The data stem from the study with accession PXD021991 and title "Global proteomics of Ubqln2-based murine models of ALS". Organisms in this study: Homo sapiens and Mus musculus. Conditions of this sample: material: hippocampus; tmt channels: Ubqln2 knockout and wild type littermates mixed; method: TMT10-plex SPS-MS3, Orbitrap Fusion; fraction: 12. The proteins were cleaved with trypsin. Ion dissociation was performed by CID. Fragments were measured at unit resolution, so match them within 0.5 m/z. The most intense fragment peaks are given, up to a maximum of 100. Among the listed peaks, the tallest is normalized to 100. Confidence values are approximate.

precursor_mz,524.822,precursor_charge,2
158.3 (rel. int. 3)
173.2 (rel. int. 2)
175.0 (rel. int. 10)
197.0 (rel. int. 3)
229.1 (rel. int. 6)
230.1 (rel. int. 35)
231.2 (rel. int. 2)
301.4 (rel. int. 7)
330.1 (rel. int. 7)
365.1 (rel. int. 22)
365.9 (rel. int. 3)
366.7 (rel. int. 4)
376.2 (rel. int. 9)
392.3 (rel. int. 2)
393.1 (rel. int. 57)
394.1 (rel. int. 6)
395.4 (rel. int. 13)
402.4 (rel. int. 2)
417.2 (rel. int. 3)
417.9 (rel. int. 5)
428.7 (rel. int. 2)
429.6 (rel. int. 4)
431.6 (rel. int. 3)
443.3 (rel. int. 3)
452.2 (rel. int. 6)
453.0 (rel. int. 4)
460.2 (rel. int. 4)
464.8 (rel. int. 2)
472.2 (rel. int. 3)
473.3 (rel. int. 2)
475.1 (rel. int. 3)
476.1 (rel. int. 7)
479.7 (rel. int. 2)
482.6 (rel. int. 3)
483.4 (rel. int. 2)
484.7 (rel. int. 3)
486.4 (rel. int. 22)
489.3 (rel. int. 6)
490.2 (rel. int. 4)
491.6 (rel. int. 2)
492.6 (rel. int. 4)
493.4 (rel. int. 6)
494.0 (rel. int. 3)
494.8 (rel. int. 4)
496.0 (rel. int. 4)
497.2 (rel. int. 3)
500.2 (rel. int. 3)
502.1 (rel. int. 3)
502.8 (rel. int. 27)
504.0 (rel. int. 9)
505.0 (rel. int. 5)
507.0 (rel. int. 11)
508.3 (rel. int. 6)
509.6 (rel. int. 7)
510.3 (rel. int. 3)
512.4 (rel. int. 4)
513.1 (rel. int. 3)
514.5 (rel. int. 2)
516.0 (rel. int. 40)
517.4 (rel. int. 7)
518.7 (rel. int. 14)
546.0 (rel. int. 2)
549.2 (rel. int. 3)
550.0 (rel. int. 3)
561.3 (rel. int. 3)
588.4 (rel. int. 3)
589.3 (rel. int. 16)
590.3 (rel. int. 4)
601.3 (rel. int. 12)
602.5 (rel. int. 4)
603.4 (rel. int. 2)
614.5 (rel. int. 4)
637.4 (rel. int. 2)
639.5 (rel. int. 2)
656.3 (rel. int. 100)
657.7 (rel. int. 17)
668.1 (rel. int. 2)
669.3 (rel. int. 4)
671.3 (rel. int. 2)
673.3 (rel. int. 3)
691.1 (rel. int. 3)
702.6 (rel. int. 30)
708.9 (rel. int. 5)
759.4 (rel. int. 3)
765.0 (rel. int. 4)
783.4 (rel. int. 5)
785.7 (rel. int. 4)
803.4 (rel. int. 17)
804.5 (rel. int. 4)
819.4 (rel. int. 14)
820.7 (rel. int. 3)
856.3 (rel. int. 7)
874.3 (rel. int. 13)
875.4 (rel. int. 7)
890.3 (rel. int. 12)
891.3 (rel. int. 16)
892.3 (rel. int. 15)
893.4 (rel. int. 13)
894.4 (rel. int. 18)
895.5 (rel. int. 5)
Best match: [+229.1629]-YPVLTAR (low); or [+229.1629]-YPVITAR (low)
The I/L forms fit the peaks equally well.
Precursor neutral mass: 1047.629 Da
What each peak is (first sequence):
y1 175.0
y3-NH3 330.1
a1 365.1
b1 393.1
b1 isotope 394.1
y4 460.2
b2-H2O 472.2
parent-H2O++ 516.0
a3 561.3
b3 589.3
b3 isotope 590.3
y6 656.3
b5 803.4
b5 isotope 804.5
b6 874.3
b6 isotope 875.4